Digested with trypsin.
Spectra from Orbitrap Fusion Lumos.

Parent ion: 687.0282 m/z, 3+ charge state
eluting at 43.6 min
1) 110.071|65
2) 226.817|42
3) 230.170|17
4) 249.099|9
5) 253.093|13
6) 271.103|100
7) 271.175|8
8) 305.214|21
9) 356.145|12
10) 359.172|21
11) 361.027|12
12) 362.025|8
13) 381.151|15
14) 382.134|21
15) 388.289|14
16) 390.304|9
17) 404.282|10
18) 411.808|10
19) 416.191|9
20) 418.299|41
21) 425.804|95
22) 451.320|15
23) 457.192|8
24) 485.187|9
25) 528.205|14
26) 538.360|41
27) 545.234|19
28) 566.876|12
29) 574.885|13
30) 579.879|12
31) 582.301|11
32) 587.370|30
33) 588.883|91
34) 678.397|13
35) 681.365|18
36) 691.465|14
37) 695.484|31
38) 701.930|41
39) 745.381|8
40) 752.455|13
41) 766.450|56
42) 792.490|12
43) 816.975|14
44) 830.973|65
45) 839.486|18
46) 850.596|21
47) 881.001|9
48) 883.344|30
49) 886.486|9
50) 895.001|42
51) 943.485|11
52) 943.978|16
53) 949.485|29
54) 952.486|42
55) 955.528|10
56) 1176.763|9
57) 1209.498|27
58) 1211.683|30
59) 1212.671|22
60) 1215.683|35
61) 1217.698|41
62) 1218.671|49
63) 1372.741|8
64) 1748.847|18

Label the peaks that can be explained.
271.103	y2 +HD
528.205	y4 +EQ
883.344	y7 +PEE
1209.498	y10 +PQT
418.299	b1 +[TMTpro]-L
850.596	b2 +K[TMTpro]
425.804	b2^2
538.360	b4^2 +PQ
1176.763	b5 +T
588.883	b5^2
701.930	b7^2 +PE
766.450	b8^2 +E
830.973	b9^2 +E
895.001	b10^2 +Q
253.093	y2-H2O
381.151	y3-H2O
382.134	y3-NH3
579.879	b5-H2O^2
886.486	b10-NH3^2
390.304	a1
681.365	prec-NH3^3
356.145	int(PEE)
457.192	int(TPEE)
485.187	int(PEEE)
110.071	immonium H
305.214	tag ion

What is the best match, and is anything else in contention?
{"[TMTpro]-LK[TMTpro]PQTPEEEQHD": "90%"}

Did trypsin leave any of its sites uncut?
Zero.